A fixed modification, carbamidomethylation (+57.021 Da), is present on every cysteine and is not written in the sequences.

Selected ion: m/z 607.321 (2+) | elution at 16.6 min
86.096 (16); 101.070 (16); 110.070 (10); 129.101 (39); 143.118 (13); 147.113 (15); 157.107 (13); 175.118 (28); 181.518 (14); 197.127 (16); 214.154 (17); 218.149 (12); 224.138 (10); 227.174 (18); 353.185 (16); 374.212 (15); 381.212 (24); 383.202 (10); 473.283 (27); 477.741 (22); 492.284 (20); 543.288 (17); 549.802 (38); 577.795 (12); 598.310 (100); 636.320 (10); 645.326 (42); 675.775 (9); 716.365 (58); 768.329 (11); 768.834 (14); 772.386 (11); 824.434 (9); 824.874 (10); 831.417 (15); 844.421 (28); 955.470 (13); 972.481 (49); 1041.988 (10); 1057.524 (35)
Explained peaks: precursor-H2O++ = 598.310; y7 = 716.365; y9 = 972.481; y6 = 645.326; y1 = 175.118; y8 = 844.421; y4 = 473.283; y9-H2O++ = 477.741; a2 = 214.154; y10++ = 543.288; a1 = 101.070; imm(L/I) = 86.096; b3-NH3 = 353.185; y3 = 374.212; y1-H2O = 157.107; b2-H2O = 224.138
Likeliest peptide: QLQQAGDVAQR - confident
Monoisotopic mass: 1212.6211 Da; Explained intensity: 55%; Bond coverage: 8 of 10; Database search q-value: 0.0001; Residues the ladder does not order: G6-D7, A9-Q10

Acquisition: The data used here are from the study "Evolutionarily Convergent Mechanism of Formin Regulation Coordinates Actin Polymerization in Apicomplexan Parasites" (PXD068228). The analysed material came from Toxoplasma gondii ME49. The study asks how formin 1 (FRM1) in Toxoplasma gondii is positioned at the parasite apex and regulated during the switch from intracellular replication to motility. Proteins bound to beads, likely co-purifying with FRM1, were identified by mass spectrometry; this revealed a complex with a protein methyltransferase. Experimental condition: strain: ME49; extract: in-gel tryptic digest. The proteins were cleaved with trypsin. Spectrometer: Orbitrap Eclipse.